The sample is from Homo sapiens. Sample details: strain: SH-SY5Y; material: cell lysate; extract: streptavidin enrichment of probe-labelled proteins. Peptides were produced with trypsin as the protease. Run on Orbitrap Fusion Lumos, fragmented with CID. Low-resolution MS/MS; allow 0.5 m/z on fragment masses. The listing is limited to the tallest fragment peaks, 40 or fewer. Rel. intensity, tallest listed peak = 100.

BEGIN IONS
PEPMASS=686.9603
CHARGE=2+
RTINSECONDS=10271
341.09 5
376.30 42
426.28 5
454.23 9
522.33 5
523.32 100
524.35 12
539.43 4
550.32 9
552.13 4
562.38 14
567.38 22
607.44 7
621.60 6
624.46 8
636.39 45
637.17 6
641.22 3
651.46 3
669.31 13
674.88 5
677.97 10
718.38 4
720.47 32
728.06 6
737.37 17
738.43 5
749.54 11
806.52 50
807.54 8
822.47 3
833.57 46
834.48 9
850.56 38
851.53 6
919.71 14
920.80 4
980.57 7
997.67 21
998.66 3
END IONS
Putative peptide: LLNILGLIFK(+229.16)
Est. probability: 0.99
Chemical formula: C65[13C]4H118N13[15N]O14
Calculated monoisotopic mass: 1371.9056 Da
Error: +0.3 ppm
Protein match: Condensin complex subunit 1 (NCAPD2, Q15021)
Ion assignments:
ion	m/z
b_3	341.09
y_1	376.30
a_4	426.28
b_4	454.23
y_2	523.32
y_2 isotope	524.35
a_5	539.43
b_5-NH3	550.32
b_5	567.38
b_6-NH3	607.44
b_6	624.46
y_3	636.39
p-H2O++	677.97
b_7-NH3	720.47
b_7	737.37
b_7 isotope	738.43
y_4	749.54
y_5	806.52
y_5 isotope	807.54
b_8-NH3	833.57
b_8-NH3 isotope	834.48
b_8	850.56
b_8 isotope	851.53
y_6	919.71
y_6 isotope	920.80
b_9-NH3	980.57
b_9	997.67
b_9 isotope	998.66